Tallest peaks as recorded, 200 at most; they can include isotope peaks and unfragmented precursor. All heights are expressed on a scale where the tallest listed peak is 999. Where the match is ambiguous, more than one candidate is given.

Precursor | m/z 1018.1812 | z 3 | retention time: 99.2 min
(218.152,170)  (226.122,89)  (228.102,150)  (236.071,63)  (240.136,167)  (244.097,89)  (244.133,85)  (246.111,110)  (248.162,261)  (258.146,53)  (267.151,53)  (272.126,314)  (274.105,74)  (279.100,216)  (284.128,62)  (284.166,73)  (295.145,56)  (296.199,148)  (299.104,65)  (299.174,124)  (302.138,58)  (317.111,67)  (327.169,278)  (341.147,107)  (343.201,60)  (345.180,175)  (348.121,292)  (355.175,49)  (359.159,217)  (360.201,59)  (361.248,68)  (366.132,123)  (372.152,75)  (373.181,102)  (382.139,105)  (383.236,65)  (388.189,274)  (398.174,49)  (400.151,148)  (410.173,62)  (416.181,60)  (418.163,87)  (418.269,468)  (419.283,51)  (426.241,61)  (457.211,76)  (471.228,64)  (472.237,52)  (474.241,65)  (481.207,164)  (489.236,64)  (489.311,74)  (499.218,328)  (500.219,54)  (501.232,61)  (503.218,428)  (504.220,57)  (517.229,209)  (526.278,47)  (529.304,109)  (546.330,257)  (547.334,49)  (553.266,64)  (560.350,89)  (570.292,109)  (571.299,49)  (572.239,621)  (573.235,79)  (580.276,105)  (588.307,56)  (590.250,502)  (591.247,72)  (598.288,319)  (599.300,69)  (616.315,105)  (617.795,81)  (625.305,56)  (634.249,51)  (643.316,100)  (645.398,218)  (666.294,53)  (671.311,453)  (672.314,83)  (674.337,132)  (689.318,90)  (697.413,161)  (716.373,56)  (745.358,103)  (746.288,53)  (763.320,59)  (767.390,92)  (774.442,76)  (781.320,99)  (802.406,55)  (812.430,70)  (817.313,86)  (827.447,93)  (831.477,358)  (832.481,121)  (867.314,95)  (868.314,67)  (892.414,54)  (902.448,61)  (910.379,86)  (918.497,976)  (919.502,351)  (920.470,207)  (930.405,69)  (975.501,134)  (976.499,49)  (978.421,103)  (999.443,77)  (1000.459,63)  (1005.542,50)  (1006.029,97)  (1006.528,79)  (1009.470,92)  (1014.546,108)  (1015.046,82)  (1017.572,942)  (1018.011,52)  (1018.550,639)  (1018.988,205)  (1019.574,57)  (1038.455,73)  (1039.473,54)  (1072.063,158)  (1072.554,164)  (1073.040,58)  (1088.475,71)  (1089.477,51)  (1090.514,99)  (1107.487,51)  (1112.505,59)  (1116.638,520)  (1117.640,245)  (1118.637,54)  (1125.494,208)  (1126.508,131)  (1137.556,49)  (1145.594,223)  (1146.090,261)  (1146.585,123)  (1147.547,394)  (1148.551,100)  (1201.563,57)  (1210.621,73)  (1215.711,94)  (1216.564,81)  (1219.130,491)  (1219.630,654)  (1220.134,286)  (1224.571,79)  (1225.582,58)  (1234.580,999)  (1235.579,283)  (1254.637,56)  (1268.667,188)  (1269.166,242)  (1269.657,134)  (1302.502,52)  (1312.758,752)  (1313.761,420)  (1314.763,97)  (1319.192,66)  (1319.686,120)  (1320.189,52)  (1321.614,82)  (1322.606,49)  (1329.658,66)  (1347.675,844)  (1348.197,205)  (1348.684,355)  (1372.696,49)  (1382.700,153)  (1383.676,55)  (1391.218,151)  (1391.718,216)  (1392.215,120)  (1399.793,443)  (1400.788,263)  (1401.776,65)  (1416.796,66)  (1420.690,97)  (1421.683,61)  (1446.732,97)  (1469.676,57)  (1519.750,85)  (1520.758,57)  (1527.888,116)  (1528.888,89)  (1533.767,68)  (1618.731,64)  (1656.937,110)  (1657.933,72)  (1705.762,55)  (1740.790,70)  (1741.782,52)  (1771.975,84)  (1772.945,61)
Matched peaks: 248.162 [y2 +TK] | 361.248 [y3 +L] | 418.269 [y4 +G] | 546.330 [y5 +Q] | 645.398 [y6 +V] | 774.442 [y7 +E] | 831.477 [y8 +G] | 918.497 [y9 +S] | 1116.638 [y11 +VV] | 1215.711 [y12 +V] | 1312.758 [y13 +P] | 1399.793 [y14 +S] | 1527.888 [y15 +K] | 1656.937 [y16 +E] | 1771.975 [y17 +D] | 1014.546 [y19^2+ +QQ] | 1072.063 [y20^2+ +D] | 1145.594 [y21^2+ +F] | 1219.130 [y22^2+ +F] | 1268.667 [y23^2+ +V] | 1319.192 [y24^2+ +T] | 1391.218 [y26^2+ +SG] | 272.126 [b3 +GDV] | 359.159 [b4 +S] | 416.181 [b5 +G] | 517.229 [b6 +T] | 1740.790 [b16] | 529.304 [y5-NH3] | 1005.542 [y19-H2O^2+] | 1006.029 [y19-NH3^2+] | 1210.621 [y22-NH3^2+] | 1382.700 [y26-NH3^2+] | 341.147 [b4-H2O] | 398.174 [b5-H2O] | 499.218 [b6-H2O] | 598.288 [b7-H2O] | 745.358 [b8-H2O] | 244.133 [a3] | 388.189 [a5] | 489.236 [a6] | 228.102 [internal SGT-H2O] | 240.136 [internal EK-H2O] | 244.097 [internal DQ] | 246.111 [internal SGT] | 258.146 [internal EK] | 267.151 [internal FF-CO] | 274.105 [internal SGE] | 284.128 [internal DVS-H2O] | 284.166 [internal SPV] | 295.145 [internal FF] | 296.199 [internal PVV] | 299.174 [internal QGL] | 302.138 [internal DVS] | 327.169 [internal EKS-H2O] | 343.201 [internal VVSG] | 345.180 [internal EKS] | 372.152 [internal DQQ] | 410.173 [internal FFD] | 501.232 [internal QDEK] | 500.219 [b6-H2O iso1] | 547.334 [y5 iso1] | 832.481 [y8 iso1] | 919.502 [y9 iso1] | 1006.528 [y19-NH3^2+ iso1] | 1015.046 [y19^2+ iso1] | 1117.640 [y11 iso1] | 1118.637 [y11 iso2] | 1146.090 [y21^2+ iso1] | 1146.585 [y21^2+ iso2] | 1219.630 [y22^2+ iso1] | 1220.134 [y22^2+ iso2] | 1269.166 [y23^2+ iso1] | 1269.657 [y23^2+ iso2] | 1313.761 [y13 iso1] | 1314.763 [y13 iso2] | 1319.686 [y24^2+ iso1] | 1320.189 [y24^2+ iso2] | 1391.718 [y26^2+ iso1] | 1392.215 [y26^2+ iso2] | 1400.788 [y14 iso1] | 1528.888 [y15 iso1] | 1657.933 [y16 iso1] | 1741.782 [b16 iso1]
Possible identities: {"GDVSGTVFFDQQDEKSPVVVSGEVQGLTK": "99%"}
Calculated monoisotopic mass: 3051.5037 Da | Explained intensity: 49% | Species: Bombyx mori | Precursor neutral mass: 3051.522 Da

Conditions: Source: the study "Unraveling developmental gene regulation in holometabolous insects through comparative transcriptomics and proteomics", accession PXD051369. Species of origin: Bombyx mori. Sample details: material: whole animal; time: egg, freshly laid (white); stage: egg. enzyme=trypsin. Precursors were fragmented using HCD; instrument: Orbitrap Exploris 480.